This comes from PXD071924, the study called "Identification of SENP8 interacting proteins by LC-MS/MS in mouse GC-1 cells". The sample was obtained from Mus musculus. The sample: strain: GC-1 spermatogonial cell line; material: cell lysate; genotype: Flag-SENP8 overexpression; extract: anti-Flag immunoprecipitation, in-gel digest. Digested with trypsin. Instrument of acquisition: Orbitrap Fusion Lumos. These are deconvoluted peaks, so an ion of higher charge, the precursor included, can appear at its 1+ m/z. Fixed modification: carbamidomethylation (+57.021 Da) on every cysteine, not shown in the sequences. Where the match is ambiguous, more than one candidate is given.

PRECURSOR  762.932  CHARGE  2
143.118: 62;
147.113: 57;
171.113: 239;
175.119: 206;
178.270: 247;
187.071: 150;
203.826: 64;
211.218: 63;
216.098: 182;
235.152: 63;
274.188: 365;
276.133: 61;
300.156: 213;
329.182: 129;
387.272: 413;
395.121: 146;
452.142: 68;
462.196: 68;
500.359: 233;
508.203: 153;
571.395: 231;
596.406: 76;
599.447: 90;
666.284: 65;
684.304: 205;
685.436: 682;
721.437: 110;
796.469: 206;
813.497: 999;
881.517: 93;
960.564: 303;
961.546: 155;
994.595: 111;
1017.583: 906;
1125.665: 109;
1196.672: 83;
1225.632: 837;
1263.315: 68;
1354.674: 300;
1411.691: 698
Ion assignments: 175.119 is y1, 881.517 is y7, 994.595 is y8, 1196.672 is y10, 216.098 is b2, 329.182 is b3
Peptide candidates: {"TNIAMLTILHEIR": 0.90}
Elemental formula: C67H117N19O19S
Explained intensity: 8%
Cleavages seen: 5 of 12
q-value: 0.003
Protein's organism: Mus musculus
Measured neutral mass: 1523.849 Da
Order not shown by the fragments: T1-N2, A4-M5, T7-I12